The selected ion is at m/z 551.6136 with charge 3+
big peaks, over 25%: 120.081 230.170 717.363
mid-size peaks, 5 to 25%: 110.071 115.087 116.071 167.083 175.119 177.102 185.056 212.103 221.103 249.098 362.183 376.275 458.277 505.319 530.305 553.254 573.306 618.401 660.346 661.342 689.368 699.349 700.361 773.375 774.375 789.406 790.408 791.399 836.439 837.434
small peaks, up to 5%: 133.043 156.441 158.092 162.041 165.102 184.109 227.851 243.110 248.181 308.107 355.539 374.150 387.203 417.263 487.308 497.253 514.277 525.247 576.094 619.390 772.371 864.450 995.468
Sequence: (tmt)-K(succ)DSGFQMNQLR
Estimated probability: 90%
Not ruled out: none
Molecular formula: C67[13C]4H114N19[15N]O23S
Calculated monoisotopic mass: 1651.8191 Da
Mass error: -0.1 ppm
Matched intensity: 56%
Cleavages seen: 8 of 10
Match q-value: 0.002
Species: Homo sapiens
Observed mass: 1651.819 Da
Marked peaks: 120.081 = F immonium; 158.092 = y1-NH3+; 175.119 = y1+; 230.170 = cleaved tag; 243.110 = int. NQ; 374.150 = int. QMN; 458.277 = b1+; 497.253 = y8++; 530.305 = y4+; 553.254 = b7-H2O++; 573.306 = b2+; 660.346 = b3+; 661.342 = y5+; 689.368 = a4+; 699.349 = b4-H2O+; 717.363 = b4+; 772.371 = y6-NH3+; 789.406 = y6+

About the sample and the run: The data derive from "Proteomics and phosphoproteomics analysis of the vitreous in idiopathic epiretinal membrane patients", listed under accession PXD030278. Sample source (organism): Homo sapiens. Vitreous lysed with protease and phosphatase inhibitors, acetone-precipitated, trypsin-digested, TMT-labelled, high-pH RP fractionated into 9 fractions, IMAC phosphopeptide enrichment; nanoLC-MS/MS on Orbitrap Exploris 480 with FAIMS, DDA HCD. Experimental condition: material: vitreous humor. The enzyme used for digestion was trypsin. The instrument in this experiment was Orbitrap Exploris 480; ions were fragmented by HCD.